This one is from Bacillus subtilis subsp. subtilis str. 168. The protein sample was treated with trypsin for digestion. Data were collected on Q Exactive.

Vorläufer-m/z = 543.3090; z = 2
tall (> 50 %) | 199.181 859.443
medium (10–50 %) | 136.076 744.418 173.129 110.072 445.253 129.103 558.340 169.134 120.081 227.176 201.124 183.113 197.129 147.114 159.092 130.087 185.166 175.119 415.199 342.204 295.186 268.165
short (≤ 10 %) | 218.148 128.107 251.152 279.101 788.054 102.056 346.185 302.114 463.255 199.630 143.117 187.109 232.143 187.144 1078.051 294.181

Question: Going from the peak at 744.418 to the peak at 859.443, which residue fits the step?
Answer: The step is 115.025; aspartate (D) has residue mass 115.027 and matches it.

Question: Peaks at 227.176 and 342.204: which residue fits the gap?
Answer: Delta = 115.028; match: aspartate (D) (residue mass 115.027).

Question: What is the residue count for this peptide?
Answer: 9 amino acid residues.

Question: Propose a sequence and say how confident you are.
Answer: IIDWIVNGR
Confidence in the match: 0.99

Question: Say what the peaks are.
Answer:
159.092: imm(W)
175.119: y1
199.181: a2
227.176: b2
232.143: y2
302.114: int DW
342.204: b3
346.185: y3
415.199: int IDW
445.253: y4
558.340: y5
744.418: y6
859.443: y7